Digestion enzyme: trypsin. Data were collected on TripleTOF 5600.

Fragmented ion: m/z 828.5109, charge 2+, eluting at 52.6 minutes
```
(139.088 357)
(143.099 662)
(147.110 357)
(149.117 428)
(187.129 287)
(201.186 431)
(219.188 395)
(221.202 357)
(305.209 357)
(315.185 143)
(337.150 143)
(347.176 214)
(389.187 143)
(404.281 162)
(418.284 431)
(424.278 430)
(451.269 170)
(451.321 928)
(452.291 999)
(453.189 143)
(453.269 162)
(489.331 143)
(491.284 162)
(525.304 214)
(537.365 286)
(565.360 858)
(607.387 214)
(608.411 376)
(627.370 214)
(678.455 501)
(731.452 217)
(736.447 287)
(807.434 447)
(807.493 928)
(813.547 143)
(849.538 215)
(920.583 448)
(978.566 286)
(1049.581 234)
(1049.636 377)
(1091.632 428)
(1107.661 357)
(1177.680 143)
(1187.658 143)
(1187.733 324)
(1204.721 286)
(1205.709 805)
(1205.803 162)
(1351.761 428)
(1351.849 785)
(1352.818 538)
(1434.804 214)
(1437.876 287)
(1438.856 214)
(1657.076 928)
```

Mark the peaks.
452.291: b1; 451.321: y1; 807.493: b4; 565.360: b2; 1205.709: b8; 678.455: b3; 920.583: b5; 424.278: a1; 1091.632: y7; 1049.636: b6; 305.209: whole tag; 1187.733: b8-18; 736.447: y4; 537.365: a2; 978.566: y6; 1204.721: y8; 849.538: y5; 607.387: y3

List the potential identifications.
1) (itraq8)-FLLELEGVK(itraq8) (prob. 0.99)

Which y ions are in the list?
y1, y3, y4, y5, y6, y7 and y8.

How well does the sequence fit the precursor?
Calc. m/z 828.5132, error -2.8 ppm.

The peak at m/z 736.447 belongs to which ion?
The identity of the m/z 736.447 peak is y4: the last 4 residues (EGVK), charge 1+.